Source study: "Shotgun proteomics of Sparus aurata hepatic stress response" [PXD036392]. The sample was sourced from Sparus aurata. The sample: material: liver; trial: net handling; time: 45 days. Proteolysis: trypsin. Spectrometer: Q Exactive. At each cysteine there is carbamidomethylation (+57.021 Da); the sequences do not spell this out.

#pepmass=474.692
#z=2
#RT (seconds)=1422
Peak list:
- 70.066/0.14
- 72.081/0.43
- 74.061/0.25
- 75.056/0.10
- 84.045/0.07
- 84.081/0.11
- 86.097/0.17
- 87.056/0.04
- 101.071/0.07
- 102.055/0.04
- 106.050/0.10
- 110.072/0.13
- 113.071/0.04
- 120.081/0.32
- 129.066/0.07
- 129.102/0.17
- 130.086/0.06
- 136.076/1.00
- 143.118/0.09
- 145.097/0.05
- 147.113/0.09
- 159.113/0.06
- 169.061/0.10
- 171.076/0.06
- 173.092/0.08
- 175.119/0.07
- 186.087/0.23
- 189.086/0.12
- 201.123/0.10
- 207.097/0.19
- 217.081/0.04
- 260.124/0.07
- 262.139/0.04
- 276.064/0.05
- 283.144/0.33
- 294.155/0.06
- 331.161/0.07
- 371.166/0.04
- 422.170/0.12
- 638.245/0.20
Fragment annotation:
  147.113 y1+ +K
  262.139 y2+ +D
  422.170 y3+ +C
  638.245 y5+ +SE
  129.102 y1-H2O+
  130.086 y1-NH3+
  283.144 a2+
  84.045 immonium E-H2O
  84.081 immonium K-NH3
  102.055 immonium E
  120.081 immonium F
  136.076 immonium Y
Candidate: YFSECDK
Conf.: very strong, 98%
Calculated monoisotopic mass: 947.3695 Da | Bonds covered: 4 of 6 | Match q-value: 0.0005 | From protein: Inosine-5'-monophosphate dehydrogenase (IMPDH2, A0A671YWZ2) | Protein's organism: Sparus aurata | Neutral mass: 947.369 Da | Order not fixed by the main ion series: Y1-F2, S3-E4